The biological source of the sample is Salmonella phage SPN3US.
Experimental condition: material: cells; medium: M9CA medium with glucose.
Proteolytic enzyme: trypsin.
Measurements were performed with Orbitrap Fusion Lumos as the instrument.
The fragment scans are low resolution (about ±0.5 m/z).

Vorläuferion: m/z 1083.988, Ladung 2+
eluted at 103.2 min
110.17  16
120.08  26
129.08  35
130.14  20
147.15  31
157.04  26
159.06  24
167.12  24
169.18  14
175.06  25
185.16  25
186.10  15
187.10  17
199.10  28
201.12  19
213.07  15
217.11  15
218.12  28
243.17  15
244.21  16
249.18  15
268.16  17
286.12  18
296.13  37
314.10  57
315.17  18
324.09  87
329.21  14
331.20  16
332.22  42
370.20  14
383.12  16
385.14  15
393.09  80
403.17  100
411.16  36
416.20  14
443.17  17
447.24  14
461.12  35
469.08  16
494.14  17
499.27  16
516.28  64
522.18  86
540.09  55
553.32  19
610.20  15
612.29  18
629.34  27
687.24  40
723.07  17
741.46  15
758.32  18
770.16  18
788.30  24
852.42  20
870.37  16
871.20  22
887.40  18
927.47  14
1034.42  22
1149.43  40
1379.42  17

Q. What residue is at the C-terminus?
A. Lysine (K)

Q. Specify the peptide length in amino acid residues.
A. Number of residues: 19.

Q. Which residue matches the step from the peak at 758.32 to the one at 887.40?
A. With a residue mass of 129.04, glutamate (E) matches the gap of 129.08.

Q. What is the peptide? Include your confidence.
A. (pyro)-QDPSEFTTEDFEEIIANAK (0.99)

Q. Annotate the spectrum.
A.
m/z 120.08: imm. F
m/z 129.08: y1-H2O
m/z 147.15: y1
m/z 199.10: a2
m/z 201.12: y2-NH3
m/z 218.12: y2
m/z 296.13: a3
m/z 314.10: y3-H2O
m/z 324.09: b3
m/z 332.22: y3
m/z 383.12: a4
m/z 385.14: y4-H2O
m/z 393.09: b4-H2O
m/z 403.17: y4
m/z 411.16: b4
m/z 499.27: y5-NH3
m/z 516.28: y5
m/z 522.18: b5-H2O
m/z 540.09: b5
m/z 612.29: y6-NH3
m/z 629.34: y6
m/z 687.24: b6
m/z 758.32: y7
m/z 788.30: b7
m/z 887.40: y8
m/z 1034.42: y9
m/z 1149.43: y10

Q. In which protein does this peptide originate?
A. Uncharacterized protein (SPN3US_0135, G5DEM8), residues 30 to 48.

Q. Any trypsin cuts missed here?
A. None were missed.